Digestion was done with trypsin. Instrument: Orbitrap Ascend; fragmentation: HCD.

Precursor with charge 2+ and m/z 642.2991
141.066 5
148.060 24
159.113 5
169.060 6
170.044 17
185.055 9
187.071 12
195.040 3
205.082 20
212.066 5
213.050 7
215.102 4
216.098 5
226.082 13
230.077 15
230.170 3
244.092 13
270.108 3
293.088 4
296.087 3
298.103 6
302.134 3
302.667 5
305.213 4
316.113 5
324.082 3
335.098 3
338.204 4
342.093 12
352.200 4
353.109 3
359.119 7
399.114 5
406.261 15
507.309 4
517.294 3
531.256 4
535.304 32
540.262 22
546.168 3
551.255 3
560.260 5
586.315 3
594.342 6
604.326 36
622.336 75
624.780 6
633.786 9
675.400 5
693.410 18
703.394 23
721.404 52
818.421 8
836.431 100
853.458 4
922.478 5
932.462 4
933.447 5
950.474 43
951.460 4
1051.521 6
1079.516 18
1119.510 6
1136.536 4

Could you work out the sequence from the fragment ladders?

The uncharged mass of the precursor at m/z 642.2991 (2+) is 1282.584 Da.

b ladder (N-terminus first), start = proton (1.007):
b1 406.261: +405.254 = T with the terminal +304.21
b2 535.304: +129.043 = E
b3 622.336: +87.032 = S
b4 721.404: +99.068 = V
b5 836.431: +115.027 = D
b6 950.474: +114.043 = N
b7 1079.516: +129.042 = E
b8 1136.536: +57.020 = G
Mass difference, last b ion to MH+ minus H2O: 129.04 = E

Peptide: (tmtpro)-TESVDNEGE | calculated mass: 1282.585 Da.

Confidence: 0.99
Peak assignments:
148.060 → y1
205.082 → y2
406.261 → b1
535.304 → b2
622.336 → b3
721.404 → b4
836.431 → b5
950.474 → b6
1079.516 → b7
1136.536 → b8
187.071 → y2-H2O
316.113 → y3-H2O
546.168 → y5-NH3
517.294 → b2-H2O
604.326 → b3-H2O
703.394 → b4-H2O
818.421 → b5-H2O
932.462 → b6-H2O
933.447 → b6-NH3
1119.510 → b8-NH3
507.309 → a2
594.342 → a3
693.410 → a4
922.478 → a6
1051.521 → a7
633.786 → p-NH3(2+)
215.102 → VD internal
216.098 → NE-CO internal
226.082 → NE-H2O internal
230.077 → DN internal
244.092 → NE internal
302.134 → SVD internal
359.119 → DNE internal
305.213 → whole tag